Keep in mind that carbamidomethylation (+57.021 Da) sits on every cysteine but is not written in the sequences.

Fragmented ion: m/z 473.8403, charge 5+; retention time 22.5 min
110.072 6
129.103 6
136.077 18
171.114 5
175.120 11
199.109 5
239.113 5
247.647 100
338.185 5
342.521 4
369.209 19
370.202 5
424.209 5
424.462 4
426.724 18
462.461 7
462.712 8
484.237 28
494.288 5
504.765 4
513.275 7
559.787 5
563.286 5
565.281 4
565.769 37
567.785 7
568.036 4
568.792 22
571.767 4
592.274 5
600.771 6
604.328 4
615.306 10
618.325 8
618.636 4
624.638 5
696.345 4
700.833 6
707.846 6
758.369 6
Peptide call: PTGEKVTHTGQVYDDKDYRR, 99%
Chemical formula: C101H157N31O35 | Theoretical neutral mass: 2364.1458 Da | Error: +8.1 ppm | Intensity explained: 79% | Cleavages seen: 12 of 19 | From protein: NADH dehydrogenase [ubiquinone] iron-sulfur protein 6, mitochondrial (NDUFS6, O75380) | Residues: 34-53 | Protein's organism: Homo sapiens | Measured neutral mass: 2364.165 Da | Order taken from the database: P1-T2, G3-K5, V6-H8, K16-D17, Y18-R19
Peak annotations: y3++ 247.647 | y8++ 565.769 | y7++ 484.237 | b11++ 568.792 | y5++ 369.209 | y6++ 426.724 | Y immonium 136.077 | y1 175.120 | y9++ 615.306 | b12++ 618.325 | b5 513.275 | H immonium 110.072 | y11++ 707.846 | y12++ 758.369 | b17+++ 624.638 | TH internal 239.113 | y3 494.288 | b2 199.109 | VTH internal 338.185 | a2 171.114 | b11-H2O++ 559.787 | b10++ 504.765

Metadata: This sample is of Homo sapiens origin. Fragmentation = HCD.